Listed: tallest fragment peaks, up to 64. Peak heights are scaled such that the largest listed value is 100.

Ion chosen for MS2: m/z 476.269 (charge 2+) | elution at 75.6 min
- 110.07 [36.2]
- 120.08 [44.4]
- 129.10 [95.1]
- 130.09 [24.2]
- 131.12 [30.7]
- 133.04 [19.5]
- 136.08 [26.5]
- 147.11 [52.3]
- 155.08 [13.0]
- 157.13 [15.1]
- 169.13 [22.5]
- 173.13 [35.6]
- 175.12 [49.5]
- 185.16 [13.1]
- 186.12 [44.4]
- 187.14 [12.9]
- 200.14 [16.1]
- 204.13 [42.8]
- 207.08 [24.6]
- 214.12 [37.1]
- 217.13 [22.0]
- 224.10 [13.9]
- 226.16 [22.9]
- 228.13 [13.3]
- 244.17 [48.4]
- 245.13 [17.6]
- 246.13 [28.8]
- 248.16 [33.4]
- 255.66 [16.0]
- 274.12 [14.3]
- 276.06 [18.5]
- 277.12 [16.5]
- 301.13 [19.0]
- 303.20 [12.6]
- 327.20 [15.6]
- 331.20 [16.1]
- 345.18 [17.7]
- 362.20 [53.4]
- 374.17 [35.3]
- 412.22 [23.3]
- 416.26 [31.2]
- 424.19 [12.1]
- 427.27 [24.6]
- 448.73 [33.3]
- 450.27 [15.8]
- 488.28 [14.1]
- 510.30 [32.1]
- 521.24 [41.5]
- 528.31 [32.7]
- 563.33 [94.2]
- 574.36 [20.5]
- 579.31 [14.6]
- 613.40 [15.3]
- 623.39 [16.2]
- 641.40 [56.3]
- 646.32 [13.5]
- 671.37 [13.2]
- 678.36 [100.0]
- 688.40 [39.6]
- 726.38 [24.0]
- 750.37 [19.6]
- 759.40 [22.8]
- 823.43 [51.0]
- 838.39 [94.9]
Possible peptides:
1. KPFEFVGK (99%)
PTMs: none
Formula: C47H70N10O11
Monoisotopic mass: 950.5226 Da
Share of listed intensity explained: 24%
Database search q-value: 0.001
Termini: one end was not made by the enzyme
Fragment annotation:
y1	147.11
y2	204.13
y3	303.20
y4	450.27
y5	579.31
y6	726.38
y7	823.43
y7++	412.22
b2	226.16
y1-H2O	129.10
y1-NH3	130.09
y2-H2O	186.12
imm F	120.08

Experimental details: Sample source (organism): Dreissena rostriformis bugensis. Sample details: material: digestive gland. Protein cleavage by trypsin. Instrument used: Q Exactive HF-X.